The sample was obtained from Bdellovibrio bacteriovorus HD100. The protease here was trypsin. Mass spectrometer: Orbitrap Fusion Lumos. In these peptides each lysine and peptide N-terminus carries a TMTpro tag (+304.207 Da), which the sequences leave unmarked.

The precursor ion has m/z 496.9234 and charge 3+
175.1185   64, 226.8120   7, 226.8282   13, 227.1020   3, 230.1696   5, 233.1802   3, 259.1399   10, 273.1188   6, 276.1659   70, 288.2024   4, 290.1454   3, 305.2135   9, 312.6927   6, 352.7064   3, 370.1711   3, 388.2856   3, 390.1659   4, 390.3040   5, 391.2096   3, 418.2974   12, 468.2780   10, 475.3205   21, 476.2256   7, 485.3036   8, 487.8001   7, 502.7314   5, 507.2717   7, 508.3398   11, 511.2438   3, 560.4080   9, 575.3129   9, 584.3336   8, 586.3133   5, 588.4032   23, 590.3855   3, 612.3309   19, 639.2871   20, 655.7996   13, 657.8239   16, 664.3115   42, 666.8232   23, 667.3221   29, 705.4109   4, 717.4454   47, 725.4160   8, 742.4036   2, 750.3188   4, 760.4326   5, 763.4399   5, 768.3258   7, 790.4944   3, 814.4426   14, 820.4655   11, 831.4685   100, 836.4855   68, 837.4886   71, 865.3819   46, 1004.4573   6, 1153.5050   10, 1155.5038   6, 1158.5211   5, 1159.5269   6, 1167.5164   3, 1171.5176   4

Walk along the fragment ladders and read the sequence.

Precursor m/z = 496.9234, charge = 3+, neutral mass = 1487.748 Da.

y fragments, read from the C-terminus, starting with one water and one proton (19.018):
y1 175.1185: +156.1007 = R
y2 290.1454: +115.0269 = D
y3 476.2256: +186.0802 = W
y4 639.2871: +163.0615 = Y
y5 768.3258: +129.0387 = E
y6 865.3819: +97.0561 = P
Spacing between the final y ion and MH+: 623.37 = possibly R + Y, after taking off the terminal +304.21 (order not shown)

From these steps alone: (623.37 Da)PEYWDR.

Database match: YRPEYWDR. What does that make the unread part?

623.37: [TMTpro]-YR, 623.372 by calculation
The peptide's calculated mass is 1487.748 Da.

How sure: firm
Assigned peaks:
mz,ion
175.12,y1+
273.12,y2-NH3+
290.15,y2+
305.21,tag ion
312.69,b2++
352.71,b3-NH3++
390.17,internal-PEY
468.28,b1+
476.23,y3+
502.73,y7-NH3++
507.27,b5++
511.24,y7++
639.29,y4+
657.82,b7++
750.32,y5-H2O+
768.33,y5+
865.38,y6+
1004.46,y7-NH3+